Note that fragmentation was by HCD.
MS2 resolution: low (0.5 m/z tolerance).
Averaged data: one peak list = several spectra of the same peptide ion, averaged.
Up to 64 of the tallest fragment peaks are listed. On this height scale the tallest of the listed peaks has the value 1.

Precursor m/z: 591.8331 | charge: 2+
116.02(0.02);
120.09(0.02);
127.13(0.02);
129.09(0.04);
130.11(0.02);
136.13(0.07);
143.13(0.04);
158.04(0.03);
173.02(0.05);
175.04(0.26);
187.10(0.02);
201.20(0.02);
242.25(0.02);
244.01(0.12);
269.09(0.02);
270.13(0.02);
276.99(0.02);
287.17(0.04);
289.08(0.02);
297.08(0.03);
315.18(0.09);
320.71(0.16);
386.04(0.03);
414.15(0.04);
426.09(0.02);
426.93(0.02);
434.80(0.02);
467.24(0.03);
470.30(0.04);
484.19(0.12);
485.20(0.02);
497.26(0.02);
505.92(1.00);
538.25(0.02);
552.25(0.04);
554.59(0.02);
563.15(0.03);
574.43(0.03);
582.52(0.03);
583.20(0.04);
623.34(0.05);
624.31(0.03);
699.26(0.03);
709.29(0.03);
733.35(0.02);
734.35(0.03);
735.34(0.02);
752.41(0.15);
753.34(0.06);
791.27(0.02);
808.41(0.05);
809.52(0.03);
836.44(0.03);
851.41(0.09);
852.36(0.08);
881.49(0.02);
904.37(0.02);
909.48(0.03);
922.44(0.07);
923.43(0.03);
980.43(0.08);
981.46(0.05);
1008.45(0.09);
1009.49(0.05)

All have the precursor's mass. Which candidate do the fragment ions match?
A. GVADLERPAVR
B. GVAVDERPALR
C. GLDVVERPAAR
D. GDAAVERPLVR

Final answer: D, GDAAVERPLVR. Ion types: b and y; matched: 4 for A, 3 for B, 6 for C and 14 for D.

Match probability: 0.99
Explained peaks:
y1-NH3 158.04
b2 173.02
y1 175.04
b3 244.01
b4-H2O 297.08
b4 315.18
y5^2 320.71
b5 414.15
y7^2 434.80
y4-NH3 467.24
y8^2 470.30
y4 484.19
y4 13C 485.20
y9^2 505.92
y5-NH3 623.34
b7 699.26
y6-NH3 752.41
y6-NH3 13C 753.34
y7-NH3 851.41
b9 909.48
y8-NH3 922.44
y8-NH3 13C 923.43
a10 980.43
b10 1008.45
b10 13C 1009.49